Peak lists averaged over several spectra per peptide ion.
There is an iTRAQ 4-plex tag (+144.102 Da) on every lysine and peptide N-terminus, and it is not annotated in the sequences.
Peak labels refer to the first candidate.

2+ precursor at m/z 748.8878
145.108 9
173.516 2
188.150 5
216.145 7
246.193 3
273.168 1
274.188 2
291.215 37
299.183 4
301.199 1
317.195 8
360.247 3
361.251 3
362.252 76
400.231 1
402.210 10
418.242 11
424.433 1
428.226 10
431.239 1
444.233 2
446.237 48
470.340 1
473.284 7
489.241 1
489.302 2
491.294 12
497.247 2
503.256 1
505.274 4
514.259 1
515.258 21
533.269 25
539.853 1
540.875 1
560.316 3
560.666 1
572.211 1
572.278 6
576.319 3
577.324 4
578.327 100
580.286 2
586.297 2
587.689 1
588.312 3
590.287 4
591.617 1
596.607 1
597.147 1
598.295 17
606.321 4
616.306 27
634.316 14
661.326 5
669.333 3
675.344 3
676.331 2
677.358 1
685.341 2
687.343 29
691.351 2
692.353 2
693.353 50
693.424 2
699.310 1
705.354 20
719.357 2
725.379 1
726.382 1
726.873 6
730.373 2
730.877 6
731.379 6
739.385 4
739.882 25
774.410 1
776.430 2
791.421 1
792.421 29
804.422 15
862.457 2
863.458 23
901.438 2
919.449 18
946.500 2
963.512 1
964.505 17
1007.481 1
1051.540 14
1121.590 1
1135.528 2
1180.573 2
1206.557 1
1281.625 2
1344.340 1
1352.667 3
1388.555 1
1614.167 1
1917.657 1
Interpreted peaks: 145.11 -> intact tag, 188.15 -> a1, 216.15 -> b1, 274.19 -> y1-NH3, 291.22 -> y1, 299.18 -> b2-H2O, 317.20 -> b2, 362.25 -> y2, 418.24 -> a3, 428.23 -> b3-H2O, 446.24 -> b3, 473.28 -> y3-H2O, 491.29 -> y3, 505.27 -> a4, 515.26 -> b4-H2O, 533.27 -> b4, 560.32 -> y4-H2O, 578.33 -> y4, 606.32 -> a5, 616.31 -> b5-H2O, 634.32 -> b5, 675.34 -> y5-H2O, 676.33 -> y5-NH3, 677.36 -> a6, 687.34 -> b6-H2O, 693.35 -> y5, 705.35 -> b6, 739.88 -> p-H2O^2, 774.41 -> y6-H2O, 776.43 -> a7, 792.42 -> y6, 804.42 -> b7, 863.46 -> y7, 901.44 -> b8-H2O, 919.45 -> b8, 946.50 -> y8-H2O, 964.51 -> y8, 1051.54 -> y9, 1135.53 -> b10, 1180.57 -> y10, 1206.56 -> b11, 1281.63 -> y11
Shortlist:
1. ATESTAVDSEAK (99%)
Mods: only the fixed ones; Monoisotopic mass: 1495.7610 Da; Share of listed intensity explained: 83%

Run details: The sample was taken from Plasmodium falciparum. Fragmentation method: HCD.